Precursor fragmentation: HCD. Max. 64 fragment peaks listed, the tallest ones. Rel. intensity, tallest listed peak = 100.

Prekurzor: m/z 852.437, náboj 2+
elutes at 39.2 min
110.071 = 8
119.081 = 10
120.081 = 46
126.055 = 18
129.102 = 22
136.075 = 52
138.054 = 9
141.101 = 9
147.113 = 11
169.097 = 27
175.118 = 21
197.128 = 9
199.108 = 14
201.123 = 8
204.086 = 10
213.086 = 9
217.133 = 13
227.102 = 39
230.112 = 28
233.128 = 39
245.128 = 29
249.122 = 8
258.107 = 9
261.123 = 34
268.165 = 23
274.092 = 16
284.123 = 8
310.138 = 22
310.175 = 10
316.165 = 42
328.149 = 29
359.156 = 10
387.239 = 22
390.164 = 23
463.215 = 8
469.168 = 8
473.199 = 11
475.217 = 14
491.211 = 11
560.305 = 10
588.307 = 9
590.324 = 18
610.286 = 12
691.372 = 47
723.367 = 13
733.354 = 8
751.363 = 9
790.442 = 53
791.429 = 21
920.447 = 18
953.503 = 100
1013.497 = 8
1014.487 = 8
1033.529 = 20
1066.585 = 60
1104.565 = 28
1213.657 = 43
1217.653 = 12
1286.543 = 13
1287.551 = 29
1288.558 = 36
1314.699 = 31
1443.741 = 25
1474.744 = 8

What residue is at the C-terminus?
Arginine [R].

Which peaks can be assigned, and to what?
- 120.08: Imm-F
- 136.08: Imm-Y
- 175.12: y(1)+
- 199.11: internal PE-CO
- 201.12: internal VT
- 227.10: internal PE
- 233.13: a(2)+
- 249.12: internal TF
- 261.12: b(2)+
- 310.14: internal PET-H2O
- 328.15: internal PET
- 390.16: b(3)+
- 463.22: a(4)+
- 473.20: b(4)-H2O+
- 475.22: internal PETF
- 491.21: b(4)+
- 590.32: y(6)+
- 691.37: y(7)+
- 723.37: a(6)+
- 733.35: b(6)-H2O+
- 751.36: b(6)+
- 790.44: y(8)+
- 953.50: y(9)+
- 1013.50: b(8)+
- 1066.59: y(10)+
- 1213.66: y(11)+
- 1314.70: y(12)+
- 1443.74: y(13)+

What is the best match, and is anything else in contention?
YPETFLYVTSSAGIR (99%)

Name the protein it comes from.
Dipeptidase 1 (DPEP1, P16444), residues 112 to 126.